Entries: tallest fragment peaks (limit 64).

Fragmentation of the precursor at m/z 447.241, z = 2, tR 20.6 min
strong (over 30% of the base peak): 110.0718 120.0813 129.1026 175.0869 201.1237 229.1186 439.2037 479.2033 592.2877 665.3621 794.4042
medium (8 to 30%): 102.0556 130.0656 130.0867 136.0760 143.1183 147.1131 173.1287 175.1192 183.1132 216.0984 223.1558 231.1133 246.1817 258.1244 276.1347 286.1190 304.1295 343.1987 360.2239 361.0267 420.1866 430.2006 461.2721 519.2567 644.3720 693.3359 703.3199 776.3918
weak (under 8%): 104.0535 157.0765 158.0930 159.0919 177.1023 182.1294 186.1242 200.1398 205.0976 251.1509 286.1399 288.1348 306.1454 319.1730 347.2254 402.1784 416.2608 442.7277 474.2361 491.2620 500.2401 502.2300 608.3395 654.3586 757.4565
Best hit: VEGFTNVK
Estimated confidence: near certain
Molecular formula: C40H64N10O13
Intensity explained: 47%
Cleavages seen: 7 of 7
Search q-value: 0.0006
Protein match: PDZ domain-containing protein GIPC1-like (LOC116293059, A0A6P8HKH9)
Measured neutral mass: 892.467 Da
Order taken from the database: none
Peak labels:
201.12,a2
665.36,y6
794.40,y7
129.10,y1-H2O
229.12,b2
120.08,immonium F
147.11,y1
102.06,immonium E
461.27,y4
130.09,y1-NH3
360.22,y3
776.39,y7-H2O
246.18,y2
343.20,y3-NH3
420.19,internal GFTN
608.34,y5
306.15,internal GFT
288.13,internal GFT-H2O
286.14,b3

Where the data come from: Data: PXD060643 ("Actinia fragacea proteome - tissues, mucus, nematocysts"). Material from Actinia fragacea was analysed. Conditions of this sample: extract: SDT buffer protein extract, trypsin digest. enzyme=trypsin. Note that the data were acquired on Q Exactive HF with HCD fragmentation.